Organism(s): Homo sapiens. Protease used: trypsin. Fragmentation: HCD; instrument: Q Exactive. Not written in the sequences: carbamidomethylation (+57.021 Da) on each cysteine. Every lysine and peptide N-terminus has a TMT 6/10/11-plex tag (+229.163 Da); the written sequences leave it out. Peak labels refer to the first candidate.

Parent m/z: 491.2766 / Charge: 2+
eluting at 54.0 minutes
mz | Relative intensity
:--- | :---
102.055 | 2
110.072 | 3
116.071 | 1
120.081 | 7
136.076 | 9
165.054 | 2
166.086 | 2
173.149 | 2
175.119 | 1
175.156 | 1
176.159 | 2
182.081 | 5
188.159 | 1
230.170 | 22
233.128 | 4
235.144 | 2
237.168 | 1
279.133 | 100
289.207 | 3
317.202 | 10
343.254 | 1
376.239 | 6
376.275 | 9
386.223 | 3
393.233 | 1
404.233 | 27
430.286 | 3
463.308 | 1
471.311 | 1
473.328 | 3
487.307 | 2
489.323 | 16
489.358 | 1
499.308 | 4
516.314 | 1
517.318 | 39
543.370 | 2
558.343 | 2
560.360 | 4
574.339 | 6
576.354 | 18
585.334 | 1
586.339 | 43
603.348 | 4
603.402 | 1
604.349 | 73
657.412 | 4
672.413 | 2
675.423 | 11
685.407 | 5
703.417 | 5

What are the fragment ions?
mz,ion
182.08,y1 +Y
279.13,y2 +P
317.20,b1 +S
404.23,b2 +S
517.32,b3 +L
604.35,b4 +S
703.42,b5 +V
386.22,b2-H2O
499.31,b3-H2O
586.34,b4-H2O
685.41,b5-H2O
289.21,a1
376.24,a2
489.32,a3
576.35,a4
675.42,a5
136.08,immonium Y
230.17,whole tag

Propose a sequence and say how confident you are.
SSLSVPY
Estimated probability: 0.99

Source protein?
Complement C3 (C3, P01024), residues 892 to 898.

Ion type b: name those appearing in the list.
b1, b2, b3, b4 and b5.

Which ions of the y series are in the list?
y1 and y2.